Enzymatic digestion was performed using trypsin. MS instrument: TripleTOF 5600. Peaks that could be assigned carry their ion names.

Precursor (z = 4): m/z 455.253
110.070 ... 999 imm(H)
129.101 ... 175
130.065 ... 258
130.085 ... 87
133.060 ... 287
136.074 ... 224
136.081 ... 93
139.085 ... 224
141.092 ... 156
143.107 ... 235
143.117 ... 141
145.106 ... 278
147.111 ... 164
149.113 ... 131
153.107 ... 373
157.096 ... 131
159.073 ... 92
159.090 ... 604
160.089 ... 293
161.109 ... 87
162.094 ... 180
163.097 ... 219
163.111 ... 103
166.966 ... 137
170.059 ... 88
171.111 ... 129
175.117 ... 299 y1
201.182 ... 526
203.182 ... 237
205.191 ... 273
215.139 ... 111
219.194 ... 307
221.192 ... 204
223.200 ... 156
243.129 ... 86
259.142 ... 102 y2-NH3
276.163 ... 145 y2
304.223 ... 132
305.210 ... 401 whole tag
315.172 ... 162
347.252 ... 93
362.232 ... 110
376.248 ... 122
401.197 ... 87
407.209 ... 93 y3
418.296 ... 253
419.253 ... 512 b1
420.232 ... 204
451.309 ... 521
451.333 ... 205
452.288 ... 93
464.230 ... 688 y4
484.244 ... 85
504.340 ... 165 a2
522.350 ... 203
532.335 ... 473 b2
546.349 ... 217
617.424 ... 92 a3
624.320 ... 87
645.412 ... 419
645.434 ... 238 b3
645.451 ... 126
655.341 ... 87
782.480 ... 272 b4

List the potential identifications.
[iTRAQ8plex]-NLLHVTDTGVGMTR
Est. probability: 99%
Alternatives: none close

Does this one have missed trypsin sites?
The peptide contains none.

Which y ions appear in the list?
y1, y2, y3 and y4.

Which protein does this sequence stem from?
Histidine kinase/HSP90-like ATPase domain-containing protein (HSP90B1, A0ABI7Y6C6), residues 143 to 156.